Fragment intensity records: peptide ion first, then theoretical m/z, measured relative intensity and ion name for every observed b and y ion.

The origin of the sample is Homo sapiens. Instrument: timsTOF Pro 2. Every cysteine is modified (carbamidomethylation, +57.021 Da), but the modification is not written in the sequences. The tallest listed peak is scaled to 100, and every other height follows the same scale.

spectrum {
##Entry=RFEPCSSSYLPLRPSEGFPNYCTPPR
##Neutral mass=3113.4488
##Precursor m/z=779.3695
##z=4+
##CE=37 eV
                Mass relative abundance %                  ion
             265.640                   17                 b4++
             304.177                   15                   b2
             369.224                  100                   y3
             397.187                   58                 y6++
             433.219                   17                   b3
             470.272                   19                   y4
             502.735                   28                 y8++
             530.272                    7                   b4
             614.277                   21                b10++
             630.303                   52                   y5
             669.301                   19                y11++
             690.303                   19                   b5
             793.366                   30                   y6
             907.409                    7                   y7
             944.462                   14                y16++
             951.399                   30                   b8
             982.470                   17                b17++
            1001.004                   50                y17++
            1004.462                   17                   y8
            1056.004                   26                b18++
            1082.536                   41                y18++
            1114.462                   36                   b9
            1126.052                   17                y19++
            1161.552                   19                b20++
            1208.552                    7                  y10
            1227.546                   16                  b10
            1373.623                    7                b23++
}

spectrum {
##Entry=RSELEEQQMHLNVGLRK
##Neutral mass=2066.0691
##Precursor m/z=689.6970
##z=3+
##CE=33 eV
                Mass relative abundance %                  ion
             468.791                   19                 y8++
             615.310                   20                   b5
             634.788                   89                b10++
             686.431                   41                   y6
             691.330                  100                b11++
             744.352                   40                   b6
             748.352                   28                b12++
             799.515                   51                   y7
             872.411                   18                   b7
             936.574                    8                   y8
            1067.614                    9                   y9
            1131.510                   18                   b9
            1195.673                   23                  y10
            1594.764                   19                  b13
}

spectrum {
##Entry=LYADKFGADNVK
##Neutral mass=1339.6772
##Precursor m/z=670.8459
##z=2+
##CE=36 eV
                Mass relative abundance %                  ion
             348.192                   98                   b3
             360.224                   42                   y3
             463.219                  100                   b4
             475.251                   22                   y4
             591.314                   53                   b5
             603.310                   66                   y6
             738.382                   47                   b6
             750.378                   39                   y7
             878.473                   19                   y8
             993.500                   17                   y9
            1064.537                   46                  y10
            1194.579                   17                  b11
            1227.600                   19                  y11
}

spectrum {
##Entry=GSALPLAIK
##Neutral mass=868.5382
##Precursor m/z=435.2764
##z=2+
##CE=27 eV
                Mass relative abundance %                  ion
             216.098                   26                   b3
             260.197                   53                   y2
             331.234                   72                   y3
             444.318                   62                   y4
             541.371                  100                   y5
             610.356                   28                   b7
             654.455                   68                   y6
             725.492                   75                   y7
}